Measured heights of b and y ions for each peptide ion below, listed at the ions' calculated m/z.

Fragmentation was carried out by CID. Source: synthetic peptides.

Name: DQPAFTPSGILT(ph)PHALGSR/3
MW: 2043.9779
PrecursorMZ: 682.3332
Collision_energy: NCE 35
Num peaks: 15
244.093 4 b(2)
369.206 1 y(7)^2+
412.183 1 b(4)
559.251 3 b(5)
601.308 100 y(11)^2+
640.353 1 y(6)
644.824 3 y(12)^2+
660.299 3 b(6)
693.350 3 y(13)^2+
737.405 2 y(7)
743.874 13 y(14)^2+
817.409 10 y(15)^2+
852.927 4 y(16)^2+
892.424 3 b(17)^2+
901.405 17 b(9)

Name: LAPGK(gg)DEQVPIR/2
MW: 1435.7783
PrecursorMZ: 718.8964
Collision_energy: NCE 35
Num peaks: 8
385.256 6 y(3)
484.324 1 y(4)
626.836 100 y(10)^2+
662.354 3 y(11)^2+
696.367 1 b(6)
741.425 2 y(6)
856.452 2 y(7)
1052.537 3 b(9)

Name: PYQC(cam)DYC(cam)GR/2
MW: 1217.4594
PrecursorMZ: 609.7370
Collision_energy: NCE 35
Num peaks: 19
232.140 10 y(2)
261.123 27 b(2)
278.121 2 y(4)^2+
335.634 2 y(5)^2+
389.182 27 b(3)
392.171 29 y(3)
415.650 5 y(6)^2+
479.679 24 y(7)^2+
549.213 19 b(4)
555.234 59 y(4)
561.211 43 y(8)^2+
664.240 36 b(5)
670.261 32 y(5)
827.303 6 b(6)
830.292 90 y(6)
958.351 100 y(7)
987.333 8 b(7)
1044.355 6 b(8)
1121.414 22 y(8)

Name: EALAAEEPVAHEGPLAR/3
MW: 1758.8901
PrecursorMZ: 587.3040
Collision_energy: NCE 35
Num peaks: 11
201.087 2 b(2)
314.171 2 b(3)
385.208 2 b(4)
456.293 2 y(4)
513.314 1 y(5)
523.791 15 y(10)^2+
559.777 3 b(11)^2+
652.833 83 y(12)^2+
688.352 100 y(13)^2+
723.870 42 y(14)^2+
780.412 14 y(15)^2+

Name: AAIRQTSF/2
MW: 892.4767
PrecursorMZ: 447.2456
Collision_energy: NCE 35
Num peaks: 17
143.081 5 b(2)
166.086 56 y(1)
253.118 45 y(2)
256.166 4 b(3)
321.190 2 b(6)^2+
354.166 5 y(3)
364.706 26 b(7)^2+
376.208 17 y(6)^2+
411.727 14 y(7)^2+
412.267 15 b(4)
482.225 6 y(4)
540.325 11 b(5)
638.326 21 y(5)
641.373 56 b(6)
728.405 100 b(7)
751.410 25 y(6)
822.447 1 y(7)

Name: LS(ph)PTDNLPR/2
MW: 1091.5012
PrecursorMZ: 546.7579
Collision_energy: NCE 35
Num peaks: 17
175.119 6 y(1)
272.172 38 y(2)
281.090 50 b(2)
358.190 1 y(6)^2+
385.256 12 y(3)
406.717 83 y(7)^2+
479.190 3 b(4)
490.216 14 y(8)^2+
499.299 78 y(4)
594.217 17 b(5)
614.326 10 y(5)
708.260 3 b(6)
715.373 8 y(6)
812.426 100 y(7)
821.344 10 b(7)
918.397 2 b(8)
979.424 3 y(8)